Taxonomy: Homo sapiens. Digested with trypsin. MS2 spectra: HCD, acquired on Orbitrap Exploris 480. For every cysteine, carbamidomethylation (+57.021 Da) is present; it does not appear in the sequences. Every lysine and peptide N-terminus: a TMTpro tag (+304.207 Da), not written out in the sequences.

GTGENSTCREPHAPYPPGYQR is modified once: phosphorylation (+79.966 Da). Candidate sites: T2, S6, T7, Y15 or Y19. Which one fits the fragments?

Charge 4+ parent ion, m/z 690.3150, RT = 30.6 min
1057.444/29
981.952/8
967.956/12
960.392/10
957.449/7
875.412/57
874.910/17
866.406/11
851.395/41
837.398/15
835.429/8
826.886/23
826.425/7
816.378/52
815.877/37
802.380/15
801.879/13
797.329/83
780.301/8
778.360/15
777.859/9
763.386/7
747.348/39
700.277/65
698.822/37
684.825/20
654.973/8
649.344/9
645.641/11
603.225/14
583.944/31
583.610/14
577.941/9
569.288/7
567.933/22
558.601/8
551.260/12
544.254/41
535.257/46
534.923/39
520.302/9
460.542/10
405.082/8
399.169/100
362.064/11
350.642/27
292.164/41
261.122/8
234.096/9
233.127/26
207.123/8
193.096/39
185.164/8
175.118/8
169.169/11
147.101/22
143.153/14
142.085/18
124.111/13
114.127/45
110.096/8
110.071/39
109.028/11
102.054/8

It is on Y19, making the peptide GTGENSTCREPHAPYPPGY(+79.97)QR. Looking at y6^2 at 399.169, y5 at 700.277 and y6 at 797.329, the match is with Y19, not with Y15. The signal assigned to y6^2 at 399.169, y5 at 700.277 and y6 at 797.329 is compatible with Y19 and not with T7. Putting the modification on Y19 matches y6^2 at 399.169, y5 at 700.277 and y6 at 797.329; putting it on S6 does not.

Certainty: high
Identified fragments: 175.118 y1, 603.225 y4, 700.277 y5, 350.642 y5^2, 797.329 y6, 399.169 y6^2, 960.392 y7, 1057.444 y8, 520.302 b3, 649.344 b4, 763.386 b5, 698.822 b10^2, 747.348 b11^2, 815.877 b12^2, 544.254 b12^3, 851.395 b13^2, 567.933 b13^3, 780.301 y6-NH3, 233.127 int PY-CO, 261.122 int PY, 102.054 imm E, 110.071 imm H, 816.378 b12^2 M+1